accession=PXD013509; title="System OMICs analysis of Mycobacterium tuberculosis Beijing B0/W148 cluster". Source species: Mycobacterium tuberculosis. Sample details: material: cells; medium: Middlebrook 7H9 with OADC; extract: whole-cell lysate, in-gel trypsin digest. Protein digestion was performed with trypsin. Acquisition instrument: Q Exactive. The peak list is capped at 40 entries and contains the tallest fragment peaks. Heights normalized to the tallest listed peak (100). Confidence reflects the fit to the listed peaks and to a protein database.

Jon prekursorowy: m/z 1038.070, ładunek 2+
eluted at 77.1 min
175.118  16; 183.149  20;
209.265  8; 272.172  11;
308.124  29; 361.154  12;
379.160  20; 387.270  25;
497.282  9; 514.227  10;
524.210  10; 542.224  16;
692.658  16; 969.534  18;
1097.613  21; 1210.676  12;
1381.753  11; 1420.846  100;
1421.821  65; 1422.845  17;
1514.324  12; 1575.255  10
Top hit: AYSGYIPILGAPWLADLVR (very likely)
Modifications: none | Theoretical neutral mass: 2074.1251 Da | Matched intensity: 62% | Backbone bonds with an ion: 8 of 18 | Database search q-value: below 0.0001 | Neutral mass: 2074.125 Da
Peak identities:
y1 175.118
YSG internal 308.124
b4-H2O 361.154
b4 379.160
y3 387.270
a5 514.227
b5-H2O 524.210
b5 542.224
y8 969.534
y10 1097.613
y11 1210.676
y13 1420.846